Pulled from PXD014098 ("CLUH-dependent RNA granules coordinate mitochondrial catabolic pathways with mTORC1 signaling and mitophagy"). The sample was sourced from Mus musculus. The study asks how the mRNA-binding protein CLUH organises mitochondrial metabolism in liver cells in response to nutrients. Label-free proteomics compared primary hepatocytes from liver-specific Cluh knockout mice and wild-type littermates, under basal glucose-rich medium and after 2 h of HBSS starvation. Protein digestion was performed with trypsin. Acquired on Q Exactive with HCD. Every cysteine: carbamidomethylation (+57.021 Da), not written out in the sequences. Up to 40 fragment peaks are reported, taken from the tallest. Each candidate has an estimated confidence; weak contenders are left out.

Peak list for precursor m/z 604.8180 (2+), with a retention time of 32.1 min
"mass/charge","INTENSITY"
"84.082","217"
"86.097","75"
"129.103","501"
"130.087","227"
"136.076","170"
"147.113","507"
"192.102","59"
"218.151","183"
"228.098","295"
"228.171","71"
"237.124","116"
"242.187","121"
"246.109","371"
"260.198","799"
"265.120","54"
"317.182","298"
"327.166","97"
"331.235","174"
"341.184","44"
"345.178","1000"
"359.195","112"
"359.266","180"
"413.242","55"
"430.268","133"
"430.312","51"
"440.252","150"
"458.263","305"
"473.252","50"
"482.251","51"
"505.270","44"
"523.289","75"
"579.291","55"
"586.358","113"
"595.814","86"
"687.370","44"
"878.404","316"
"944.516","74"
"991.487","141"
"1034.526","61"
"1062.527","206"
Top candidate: YTGTRPSN(+0.98)LAK
Conf.: 95%
Other candidates: none close
Mods: deamidation on N8 | Chemical formula: C52H85N15O18 | Explained intensity: 42% | Backbone bonds with an ion: 6 of 10
Fragment matches: 84.082: K-NH3 immonium | 86.097: L/I immonium | 129.103: y1-H2O | 130.087: y1-NH3 | 136.076: Y immonium | 147.113: y1 | 218.151: y2 | 237.124: a2 | 265.120: b2 | 331.235: y3 | 523.289: y10 2+ | 579.291: b5 | 595.814: prec-H2O 2+ | 878.404: b8 | 944.516: y9 | 991.487: b9 | 1034.526: a10 | 1062.527: b10